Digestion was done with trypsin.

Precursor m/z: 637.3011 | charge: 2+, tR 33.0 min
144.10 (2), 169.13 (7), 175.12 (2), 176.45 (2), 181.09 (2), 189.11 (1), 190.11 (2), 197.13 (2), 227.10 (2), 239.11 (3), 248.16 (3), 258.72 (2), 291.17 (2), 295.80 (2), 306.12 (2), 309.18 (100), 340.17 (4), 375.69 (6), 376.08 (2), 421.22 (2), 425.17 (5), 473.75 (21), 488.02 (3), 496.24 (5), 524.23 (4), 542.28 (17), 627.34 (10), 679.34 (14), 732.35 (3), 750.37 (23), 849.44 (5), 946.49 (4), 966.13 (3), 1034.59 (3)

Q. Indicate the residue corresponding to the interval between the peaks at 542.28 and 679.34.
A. The two peaks differ by 137.06; this matches histidine (H), residue mass 137.06.

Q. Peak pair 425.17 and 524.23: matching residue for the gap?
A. gap=99.06; residue=valine (V); residue mass=99.07

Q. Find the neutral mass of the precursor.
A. 1272.588 Da, which is the difference m/z − 1.00728 multiplied by 2.

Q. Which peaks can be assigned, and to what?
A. [(750.37, "y6"), (473.75, "y8 2+"), (542.28, "y4"), (679.34, "y5"), (169.13, "int(PV-CO)"), (375.69, "y6 2+"), (425.17, "b4"), (849.44, "y7"), (496.24, "a5"), (524.23, "b5"), (946.49, "y8"), (340.17, "y5 2+"), (732.35, "b7"), (175.12, "y1"), (197.13, "int(PV)"), (227.10, "int(EP)")]

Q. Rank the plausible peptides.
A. (-17.03)-QSEPVAHGFYR
Conf.: very strong

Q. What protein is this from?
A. Emb|CAB41546.1| (Q9FKR4), residues 266 to 276 (shared; other genes: 5).

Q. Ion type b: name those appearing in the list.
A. b4, b5 and b7.

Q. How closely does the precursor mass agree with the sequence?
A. The error is -0.9 ppm relative to the theoretical m/z of 637.3016.